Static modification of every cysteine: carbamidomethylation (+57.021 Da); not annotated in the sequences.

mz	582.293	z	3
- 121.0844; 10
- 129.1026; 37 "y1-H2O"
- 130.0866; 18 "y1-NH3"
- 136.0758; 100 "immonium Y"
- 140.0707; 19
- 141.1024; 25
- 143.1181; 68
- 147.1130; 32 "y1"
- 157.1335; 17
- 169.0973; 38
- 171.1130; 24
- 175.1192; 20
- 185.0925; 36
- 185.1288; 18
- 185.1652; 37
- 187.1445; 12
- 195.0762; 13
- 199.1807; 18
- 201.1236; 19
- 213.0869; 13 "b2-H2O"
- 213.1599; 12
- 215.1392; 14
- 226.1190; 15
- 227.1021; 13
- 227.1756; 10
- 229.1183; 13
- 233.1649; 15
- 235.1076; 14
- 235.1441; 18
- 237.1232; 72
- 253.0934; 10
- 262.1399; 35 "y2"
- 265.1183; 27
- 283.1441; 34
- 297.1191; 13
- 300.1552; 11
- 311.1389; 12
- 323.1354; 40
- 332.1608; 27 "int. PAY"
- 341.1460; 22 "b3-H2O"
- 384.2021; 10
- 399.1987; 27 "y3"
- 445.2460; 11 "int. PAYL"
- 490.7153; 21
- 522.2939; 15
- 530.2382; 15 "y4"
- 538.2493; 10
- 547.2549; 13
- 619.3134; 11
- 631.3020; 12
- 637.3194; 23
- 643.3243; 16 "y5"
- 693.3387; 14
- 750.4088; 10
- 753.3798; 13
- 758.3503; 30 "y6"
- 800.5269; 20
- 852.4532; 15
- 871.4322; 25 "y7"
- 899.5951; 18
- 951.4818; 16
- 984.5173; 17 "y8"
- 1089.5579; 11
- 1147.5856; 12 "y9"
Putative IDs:
1) ETQAPAYLIDLMHDK | 0.99
Monoisotopic mass: 1743.8502 Da | Share of listed intensity explained: 32% | Bonds covered: 9 of 14 | Protein match: Kinesin-associated protein 3 (Kifap3, P70188) | Location: 631-645 | Organism: Mus musculus | Precursor neutral mass: 1743.857 Da

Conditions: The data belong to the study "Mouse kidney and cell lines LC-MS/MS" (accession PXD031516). Material from Mus musculus was analysed. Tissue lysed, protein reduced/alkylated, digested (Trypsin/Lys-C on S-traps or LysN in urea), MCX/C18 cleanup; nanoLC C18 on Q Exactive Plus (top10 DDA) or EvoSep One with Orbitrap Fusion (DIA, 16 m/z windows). Conditions of this sample: genotype: wild type. The sample was digested using trypsin. Ions fragmented via HCD.